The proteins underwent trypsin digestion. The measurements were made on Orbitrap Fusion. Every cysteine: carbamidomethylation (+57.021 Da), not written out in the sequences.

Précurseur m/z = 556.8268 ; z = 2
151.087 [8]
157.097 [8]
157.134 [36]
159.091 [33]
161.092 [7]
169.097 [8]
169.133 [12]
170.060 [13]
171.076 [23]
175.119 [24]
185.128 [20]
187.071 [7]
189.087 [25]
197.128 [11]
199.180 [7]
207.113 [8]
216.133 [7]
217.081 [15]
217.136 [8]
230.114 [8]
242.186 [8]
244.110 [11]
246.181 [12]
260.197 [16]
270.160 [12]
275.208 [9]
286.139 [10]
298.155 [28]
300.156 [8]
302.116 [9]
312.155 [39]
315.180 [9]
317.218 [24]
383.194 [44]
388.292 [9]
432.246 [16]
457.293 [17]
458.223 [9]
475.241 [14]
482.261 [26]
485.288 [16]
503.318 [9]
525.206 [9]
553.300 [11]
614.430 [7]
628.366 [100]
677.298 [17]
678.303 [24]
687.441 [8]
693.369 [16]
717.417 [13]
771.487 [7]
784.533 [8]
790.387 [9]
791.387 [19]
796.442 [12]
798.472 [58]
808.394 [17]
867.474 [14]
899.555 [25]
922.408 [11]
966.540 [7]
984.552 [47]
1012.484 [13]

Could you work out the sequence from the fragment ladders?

The 2+ precursor ion, m/z 556.8268, has neutral mass 1111.639 Da.

y series (read from the C-terminus; start 19.018, water plus a proton):
y2 246.181: +227.163 = a mass that would fit K + V
y3 317.218: +71.037 = A
y4 432.246: +115.028 = D
y6 628.366: +196.120 = a mass that would fit P + V
y8 798.472: +170.106 = a mass that would fit A + V, or G + L/I
y9 984.552: +186.080 = W
What is left from the last y ion to MH+: 128.09 = K

b fragments, read from the N-terminus, starting with one proton (1.007):
b2 315.180: +314.173 = a mass that would fit K + W
b4 485.288: +170.108 = a mass that would fit A + V, or G + L/I
b? 796.442: +311.154 = unidentified residues
b? 867.474: +71.032 = A
b? 966.540: +99.066 = V
Between the last b ion and the whole peptide (MH+ - H2O): 128.10 = K

That gives KW[170.108 Da][196.120 Da]DAVK; these steps do not settle the rest.

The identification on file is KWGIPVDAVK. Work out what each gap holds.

Gap 170.108 -> GI (170.106)
Gap 196.120 -> PV (196.121)
Total: 1111.639 Da calculated, 1111.639 Da from the precursor.

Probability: 0.99
Peak annotations: 159.09 (imm. W); 246.18 (y2); 286.14 (internal VDA); 298.16 (b2-NH3); 312.16 (internal PVD); 315.18 (b2); 317.22 (y3); 383.19 (internal PVDA); 432.25 (y4); 457.29 (a4); 482.26 (internal PVDAV); 485.29 (b4); 628.37 (y6); 796.44 (b7); 798.47 (y8); 867.47 (b8); 966.54 (b9); 984.55 (y9)